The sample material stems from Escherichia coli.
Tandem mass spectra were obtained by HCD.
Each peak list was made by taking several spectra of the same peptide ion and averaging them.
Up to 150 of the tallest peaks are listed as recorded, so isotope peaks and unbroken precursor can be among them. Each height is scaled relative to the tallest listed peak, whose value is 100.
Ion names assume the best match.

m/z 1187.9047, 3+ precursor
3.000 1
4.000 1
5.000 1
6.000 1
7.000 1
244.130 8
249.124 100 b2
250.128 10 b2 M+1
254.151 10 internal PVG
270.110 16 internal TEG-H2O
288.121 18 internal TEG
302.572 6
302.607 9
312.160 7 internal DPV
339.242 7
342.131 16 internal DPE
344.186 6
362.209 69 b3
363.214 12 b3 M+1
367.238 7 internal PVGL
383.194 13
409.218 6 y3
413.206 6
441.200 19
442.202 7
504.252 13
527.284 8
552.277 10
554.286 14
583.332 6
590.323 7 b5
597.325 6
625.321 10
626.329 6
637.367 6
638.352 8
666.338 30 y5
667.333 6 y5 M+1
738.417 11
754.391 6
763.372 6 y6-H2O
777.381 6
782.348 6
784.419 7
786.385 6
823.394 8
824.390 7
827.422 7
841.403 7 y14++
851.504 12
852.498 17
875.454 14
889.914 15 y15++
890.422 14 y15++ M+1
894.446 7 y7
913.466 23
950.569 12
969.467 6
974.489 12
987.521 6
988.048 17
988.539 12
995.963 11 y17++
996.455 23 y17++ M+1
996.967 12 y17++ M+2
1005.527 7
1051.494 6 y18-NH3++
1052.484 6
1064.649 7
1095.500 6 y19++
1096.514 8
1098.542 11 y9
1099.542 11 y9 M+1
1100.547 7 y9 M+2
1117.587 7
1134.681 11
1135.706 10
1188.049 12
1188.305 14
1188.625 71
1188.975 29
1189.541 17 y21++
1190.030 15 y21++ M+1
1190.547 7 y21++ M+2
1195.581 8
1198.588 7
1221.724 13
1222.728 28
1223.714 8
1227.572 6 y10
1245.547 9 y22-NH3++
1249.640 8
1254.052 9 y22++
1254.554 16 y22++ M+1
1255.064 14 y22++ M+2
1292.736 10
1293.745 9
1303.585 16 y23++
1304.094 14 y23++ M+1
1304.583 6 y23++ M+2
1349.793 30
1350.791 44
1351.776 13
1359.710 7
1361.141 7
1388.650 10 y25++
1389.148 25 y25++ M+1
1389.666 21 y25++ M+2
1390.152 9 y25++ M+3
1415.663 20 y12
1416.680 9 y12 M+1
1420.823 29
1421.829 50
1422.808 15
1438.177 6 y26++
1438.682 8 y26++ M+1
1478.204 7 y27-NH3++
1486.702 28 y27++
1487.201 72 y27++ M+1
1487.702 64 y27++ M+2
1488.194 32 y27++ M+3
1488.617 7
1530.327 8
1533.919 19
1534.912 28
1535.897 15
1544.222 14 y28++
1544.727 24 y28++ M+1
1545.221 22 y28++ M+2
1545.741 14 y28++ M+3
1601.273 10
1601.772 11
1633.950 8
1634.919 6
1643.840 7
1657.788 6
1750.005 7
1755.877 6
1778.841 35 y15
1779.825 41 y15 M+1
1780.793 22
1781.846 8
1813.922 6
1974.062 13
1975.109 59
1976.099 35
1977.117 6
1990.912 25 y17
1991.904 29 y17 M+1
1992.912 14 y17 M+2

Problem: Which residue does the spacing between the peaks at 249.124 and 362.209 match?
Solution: Here the gap is 113.085, a match for leucine or isoleucine (L/I) with its residue mass of 113.084.

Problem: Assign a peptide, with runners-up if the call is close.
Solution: TFLIDPVGLVEGMAQPDPEHSTEGFLDAWFSR
Probability correct: 0.99